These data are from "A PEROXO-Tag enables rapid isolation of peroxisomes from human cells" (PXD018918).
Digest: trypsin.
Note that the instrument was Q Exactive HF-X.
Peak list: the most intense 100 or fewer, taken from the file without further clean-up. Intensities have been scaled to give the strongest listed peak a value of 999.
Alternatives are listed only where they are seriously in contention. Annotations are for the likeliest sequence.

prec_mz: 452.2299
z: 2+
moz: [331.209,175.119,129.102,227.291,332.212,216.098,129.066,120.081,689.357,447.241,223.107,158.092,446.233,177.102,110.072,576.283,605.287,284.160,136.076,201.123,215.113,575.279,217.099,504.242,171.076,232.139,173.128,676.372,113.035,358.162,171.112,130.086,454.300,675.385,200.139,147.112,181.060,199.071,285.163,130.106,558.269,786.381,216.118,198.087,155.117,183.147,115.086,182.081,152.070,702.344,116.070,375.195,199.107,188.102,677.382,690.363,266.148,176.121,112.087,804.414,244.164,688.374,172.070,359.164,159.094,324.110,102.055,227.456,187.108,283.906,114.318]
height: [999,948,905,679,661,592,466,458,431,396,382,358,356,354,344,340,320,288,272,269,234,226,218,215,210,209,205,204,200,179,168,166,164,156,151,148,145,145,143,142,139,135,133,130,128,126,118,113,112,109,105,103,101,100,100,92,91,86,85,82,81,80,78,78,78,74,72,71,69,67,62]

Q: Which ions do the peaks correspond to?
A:
m/z 175.119: y1 +R
m/z 232.139: y2 +G
m/z 331.209: y3 +V
m/z 446.233: y4 +D
m/z 575.279: y5 +E
m/z 216.098: b2 +TN
m/z 158.092: y1-NH3
m/z 215.113: y2-NH3
m/z 198.087: b2-H2O
m/z 199.071: b2-NH3
m/z 188.102: a2
m/z 358.162: int(LED)
m/z 102.055: imm. E
m/z 112.087: imm. R-NH3
m/z 159.094: y1-NH3 13C
m/z 176.121: y1 13C
m/z 217.099: b2 13C
m/z 359.164: int(LED) 13C

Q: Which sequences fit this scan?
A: TNLEDVGR
Match confidence: 0.99